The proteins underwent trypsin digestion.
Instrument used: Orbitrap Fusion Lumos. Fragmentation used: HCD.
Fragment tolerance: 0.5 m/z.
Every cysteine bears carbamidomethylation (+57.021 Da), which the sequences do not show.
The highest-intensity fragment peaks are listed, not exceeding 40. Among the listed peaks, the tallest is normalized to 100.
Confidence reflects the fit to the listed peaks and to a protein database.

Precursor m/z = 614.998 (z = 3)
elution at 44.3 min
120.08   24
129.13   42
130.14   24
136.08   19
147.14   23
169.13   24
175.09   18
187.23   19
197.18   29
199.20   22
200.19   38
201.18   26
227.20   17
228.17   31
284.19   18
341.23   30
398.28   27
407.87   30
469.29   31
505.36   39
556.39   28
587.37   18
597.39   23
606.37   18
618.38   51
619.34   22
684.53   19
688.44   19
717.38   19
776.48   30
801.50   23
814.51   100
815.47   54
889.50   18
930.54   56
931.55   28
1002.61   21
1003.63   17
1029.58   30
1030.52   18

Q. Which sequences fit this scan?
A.
* KLESETLEVPVISGGER - 99%

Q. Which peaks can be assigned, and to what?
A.
mz,ion
814.51,y8
930.54,b8
815.47,y8 M+1
618.38,y6
505.36,y5
407.87,y8^2
1029.58,b9
931.55,b8 M+1
801.50,b7 or y15^2
619.34,y6 M+1
688.44,b6
684.53,y13-H2O^2
717.38,y7
1030.52,b9 M+1
175.09,y1
587.37,b5

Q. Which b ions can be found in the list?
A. b5, b6, b8 and b9.

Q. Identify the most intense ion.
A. The peak at m/z 814.51 is y8: the last 8 residues (PVISGGER), charge 1+.

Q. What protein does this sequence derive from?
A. Multifunctional fusion protein (A0A913YAU2), residues 46 to 62.

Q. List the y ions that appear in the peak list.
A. y1, y5, y6, y7 and y8.